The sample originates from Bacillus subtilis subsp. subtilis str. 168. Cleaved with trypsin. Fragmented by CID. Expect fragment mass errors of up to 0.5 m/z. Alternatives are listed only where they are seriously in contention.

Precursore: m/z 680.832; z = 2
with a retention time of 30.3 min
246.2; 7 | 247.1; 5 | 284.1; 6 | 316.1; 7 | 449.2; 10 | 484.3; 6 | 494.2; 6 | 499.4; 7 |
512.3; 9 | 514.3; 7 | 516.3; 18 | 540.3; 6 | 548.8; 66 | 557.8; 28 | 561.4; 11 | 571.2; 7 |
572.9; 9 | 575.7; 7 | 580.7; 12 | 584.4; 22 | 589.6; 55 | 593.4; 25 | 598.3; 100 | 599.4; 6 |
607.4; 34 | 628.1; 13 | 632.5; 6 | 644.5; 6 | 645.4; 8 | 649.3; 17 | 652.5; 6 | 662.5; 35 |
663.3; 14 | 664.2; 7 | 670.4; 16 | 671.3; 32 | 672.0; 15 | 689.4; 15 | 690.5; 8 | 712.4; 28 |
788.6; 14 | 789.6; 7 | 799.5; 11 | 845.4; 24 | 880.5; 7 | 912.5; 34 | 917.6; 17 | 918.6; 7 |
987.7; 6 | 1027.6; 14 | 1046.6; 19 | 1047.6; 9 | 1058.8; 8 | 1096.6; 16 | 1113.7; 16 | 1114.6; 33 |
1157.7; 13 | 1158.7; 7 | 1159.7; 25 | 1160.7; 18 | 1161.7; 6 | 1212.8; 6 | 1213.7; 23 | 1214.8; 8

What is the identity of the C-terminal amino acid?
Glutamate, symbol E.

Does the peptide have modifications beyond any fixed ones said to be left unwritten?
No, there is none to report.

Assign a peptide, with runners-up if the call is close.
  DTGNKPVSLDSVE 0.99

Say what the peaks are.
912.5 → b9
607.4 → b12++
1114.6 → b11
712.4 → b7
557.8 → b11++
845.4 → y8
1213.7 → b12
516.3 → b5
649.3 → y6
1096.6 → b11-H2O
1027.6 → b10
799.5 → b8
449.2 → y4
572.9 → y11++
1214.8 → b12 isotope
514.3 → b10++
316.1 → y3-H2O
499.4 → b5-NH3
246.2 → a3
247.1 → y2

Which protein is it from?
General stress protein Ctc (ctc, P14194), residues 34 to 46.

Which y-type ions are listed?
y2, y4, y6, y8 and y11.

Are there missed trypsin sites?
Zero.